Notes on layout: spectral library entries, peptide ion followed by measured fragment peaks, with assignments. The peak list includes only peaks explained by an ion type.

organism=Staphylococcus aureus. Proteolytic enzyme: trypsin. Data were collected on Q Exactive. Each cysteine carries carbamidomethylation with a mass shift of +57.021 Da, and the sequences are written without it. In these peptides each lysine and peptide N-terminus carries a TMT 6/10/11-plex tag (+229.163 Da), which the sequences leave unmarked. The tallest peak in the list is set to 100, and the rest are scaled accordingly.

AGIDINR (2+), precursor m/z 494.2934
112.087,9 = immonium R-NH3;
157.109,1 = y1-H2O;
158.092,7 = y1-NH3;
175.119,39 = y1;
228.134,2 = internal-IN;
230.170,21 = intact tag;
272.135,13 = y2-NH3;
273.212,6 = a1;
286.140,3 = internal-GID;
289.162,4 = y2;
301.207,8 = b1;
358.229,12 = b2;
385.219,7 = y3-NH3;
402.246,53 = y3;
443.318,7 = a3;
471.313,14 = b3;
485.288,2 = precursor-H2O 2+;
500.246,3 = y4-NH3;
517.273,4 = y4;
586.340,100 = b4;
630.357,2 = y5;
670.353,1 = y6-NH3;
671.429,3 = a5;
687.378,10 = y6;
699.424,9 = b5;
785.473,2 = a6;
813.466,5 = b6
Estimated probability: 0.99

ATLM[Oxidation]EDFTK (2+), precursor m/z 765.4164
230.170,100 = intact tag;
273.212,29 = a1;
301.207,47 = b1;
374.260,15 = a2;
376.275,45 = y1;
402.255,50 = b2;
460.296,7 = y2-NH3;
477.323,27 = y2;
487.343,26 = a3;
497.328,6 = b3-H2O;
515.339,38 = b3;
598.376,19 = b4-CH4SO;
624.391,81 = y3;
662.371,8 = b4;
727.418,17 = b5-CH4SO;
739.417,25 = y4;
756.411,9 = precursor-H2O 2+;
842.444,65 = b6-CH4SO;
868.460,23 = y5;
906.443,12 = b6;
951.497,43 = y6-CH4SO;
989.513,14 = b7-CH4SO;
1064.581,23 = y7-CH4SO;
1090.560,11 = b8-CH4SO;
1165.629,30 = y8-CH4SO
Estimated probability: 0.99

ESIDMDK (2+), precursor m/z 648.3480
104.053,3 = immonium M;
230.170,100 = intact tag;
316.149,1 = internal-SID;
331.217,16 = a1;
359.212,26 = b1;
359.248,1 = y1-NH3;
376.275,57 = y1;
418.250,5 = a2;
428.234,2 = b2-H2O;
446.244,18 = b2;
491.301,8 = y2;
531.333,7 = a3;
541.318,2 = b3-H2O;
559.329,10 = b3;
622.343,31 = y3;
656.343,1 = b4-H2O;
674.355,45 = b4;
737.370,17 = y4;
777.400,2 = a5;
805.395,7 = b5;
850.454,6 = y5;
919.476,1 = y6-H2O;
920.422,31 = b6;
937.486,16 = y6
Estimated probability: 0.99